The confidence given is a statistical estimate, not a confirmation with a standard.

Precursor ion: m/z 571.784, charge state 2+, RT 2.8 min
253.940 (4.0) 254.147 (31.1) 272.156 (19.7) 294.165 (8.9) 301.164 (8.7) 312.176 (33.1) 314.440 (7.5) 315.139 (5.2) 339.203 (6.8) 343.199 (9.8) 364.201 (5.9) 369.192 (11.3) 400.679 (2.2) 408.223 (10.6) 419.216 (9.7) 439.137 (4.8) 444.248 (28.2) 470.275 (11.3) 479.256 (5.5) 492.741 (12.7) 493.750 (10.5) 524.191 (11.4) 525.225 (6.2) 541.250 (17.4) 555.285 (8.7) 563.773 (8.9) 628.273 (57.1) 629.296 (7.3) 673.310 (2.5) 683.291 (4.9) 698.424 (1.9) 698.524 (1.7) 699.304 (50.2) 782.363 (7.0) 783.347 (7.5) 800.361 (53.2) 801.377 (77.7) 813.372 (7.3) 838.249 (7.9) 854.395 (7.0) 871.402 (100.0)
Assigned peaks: y2 +HR 312.176, y4 +ND 541.250, y5 +S 628.273, y6 +A 699.304, y7 +T 800.361, y7++ 400.679, y8 +A 871.402, y9++ +I 492.741, b3 +ASI 272.156, b4 +A 343.199, b5 +T 444.248, y2-H2O 294.165, y7-H2O 782.363, y7-NH3 783.347, b3-H2O 254.147, b9-H2O 813.372
Possible sequences: {"ASIATASNDHR": "secure"}
PTMs: none
Formula: C45H75N17O18
Observed mass: 1141.553 Da

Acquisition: The sample under study is from Flavobacterium johnsoniae. The sample: medium: CYE medium. Proteolysis: trypsin. Which instrument? timsTOF Pro.